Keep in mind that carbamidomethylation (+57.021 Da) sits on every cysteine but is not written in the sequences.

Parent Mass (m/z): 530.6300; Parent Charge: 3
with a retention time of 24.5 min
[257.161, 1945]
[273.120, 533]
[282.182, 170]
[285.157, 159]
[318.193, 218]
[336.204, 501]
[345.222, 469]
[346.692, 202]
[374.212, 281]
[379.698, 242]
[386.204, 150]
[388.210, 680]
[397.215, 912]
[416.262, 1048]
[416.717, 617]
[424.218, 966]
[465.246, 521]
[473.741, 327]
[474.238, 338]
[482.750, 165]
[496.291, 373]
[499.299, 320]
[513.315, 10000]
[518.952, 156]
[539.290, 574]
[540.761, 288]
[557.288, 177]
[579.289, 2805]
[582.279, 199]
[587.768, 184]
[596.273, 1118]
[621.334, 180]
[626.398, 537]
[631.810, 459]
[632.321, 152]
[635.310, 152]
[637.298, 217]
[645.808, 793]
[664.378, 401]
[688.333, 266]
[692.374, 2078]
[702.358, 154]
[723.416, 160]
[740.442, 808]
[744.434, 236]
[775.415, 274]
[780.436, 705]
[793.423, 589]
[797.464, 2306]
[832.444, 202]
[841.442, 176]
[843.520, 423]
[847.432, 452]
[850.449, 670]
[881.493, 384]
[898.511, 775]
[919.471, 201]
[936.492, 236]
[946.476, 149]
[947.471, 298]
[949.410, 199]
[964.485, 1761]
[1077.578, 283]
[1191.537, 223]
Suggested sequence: HVVENLTGNLPALGR (99%)
Elemental formula: C69H116N22O21
Precursor error: -0.2 ppm
Explained intensity: 80%
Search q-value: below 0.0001
Protein's organism: Myxococcus xanthus
Measured neutral mass: 1588.868 Da
Order taken from the database: H1-V3, L13-R15
Annotated peaks:
- 257.161: y5++
- 273.120: int(TGN)
- 282.182: int(LPA)
- 285.157: int(GNL)
- 318.193: b3-H2O+
- 336.204: b3+
- 345.222: y3+
- 346.692: b6++
- 386.204: int(NLTG)
- 388.210: b7-H2O++
- 397.215: b7++
- 416.262: y4+
- 416.717: b8-H2O++
- 465.246: b4+
- 473.741: b9-H2O++
- 474.238: b9-NH3++
- 482.750: b9++
- 496.291: y5-NH3+
- 513.315: y5+
- 539.290: b10++
- 579.289: b5+
- 626.398: y6+
- 664.378: a6+
- 692.374: b6+
- 723.416: y7-NH3+
- 740.442: y7+
- 775.415: b7-H2O+
- 780.436: y8-NH3+
- 793.423: b7+
- 797.464: y8+
- 850.449: b8+
- 881.493: y9-NH3+
- 898.511: y9+
- 936.492: a9+
- 946.476: b9-H2O+
- 964.485: b9+
- 1077.578: b10+

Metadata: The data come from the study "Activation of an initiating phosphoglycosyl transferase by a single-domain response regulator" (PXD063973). Sample: Myxococcus xanthus DK 1622. Conditions of this sample: strain: DK1622 background; material: cells. The enzyme used for digestion was trypsin. Fragmentation by HCD; spectra measured on Orbitrap Exploris 480.